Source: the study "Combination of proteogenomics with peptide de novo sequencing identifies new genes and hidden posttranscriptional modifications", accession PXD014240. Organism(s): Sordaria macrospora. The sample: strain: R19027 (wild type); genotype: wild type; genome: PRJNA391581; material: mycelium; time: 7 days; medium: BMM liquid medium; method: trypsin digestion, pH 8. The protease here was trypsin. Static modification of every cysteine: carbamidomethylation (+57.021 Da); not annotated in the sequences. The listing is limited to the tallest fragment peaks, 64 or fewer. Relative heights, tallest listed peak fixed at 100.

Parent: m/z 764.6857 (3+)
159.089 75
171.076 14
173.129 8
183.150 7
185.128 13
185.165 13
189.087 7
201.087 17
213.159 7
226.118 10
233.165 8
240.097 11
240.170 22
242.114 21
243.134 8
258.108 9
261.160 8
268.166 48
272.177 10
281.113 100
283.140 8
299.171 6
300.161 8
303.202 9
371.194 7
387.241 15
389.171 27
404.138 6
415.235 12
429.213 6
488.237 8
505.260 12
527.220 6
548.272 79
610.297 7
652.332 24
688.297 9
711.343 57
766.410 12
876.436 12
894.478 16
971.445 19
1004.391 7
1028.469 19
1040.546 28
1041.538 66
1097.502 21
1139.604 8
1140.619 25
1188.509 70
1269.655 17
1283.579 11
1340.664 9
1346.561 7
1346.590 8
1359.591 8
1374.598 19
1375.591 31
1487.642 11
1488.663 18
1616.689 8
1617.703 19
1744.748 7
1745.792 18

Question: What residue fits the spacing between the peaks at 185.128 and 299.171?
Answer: The difference is 114.043, which corresponds to asparagine (N), residue mass 114.043.

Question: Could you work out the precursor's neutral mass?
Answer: Neutral mass: 2291.035 Da; formula: (m/z − 1.00728) × 3.

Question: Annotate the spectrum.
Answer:
159.089	immonium W
185.128	b2
268.166	internal PGL
281.113	y2
283.140	internal QPG
299.171	b3
371.194	internal IEQ
404.138	internal GCW
415.235	internal PGLF
429.213	internal WIE
548.272	y5
610.297	b6
711.343	b7
971.445	b9
1028.469	b10
1188.509	b11
1346.590	a12
1374.598	b12
1375.591	b12 13C
1616.689	b14
1744.748	b15

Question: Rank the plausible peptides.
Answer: AINSSHTPYGCWIEQPGLFD
Confidence: 99%
Runners-up: nothing close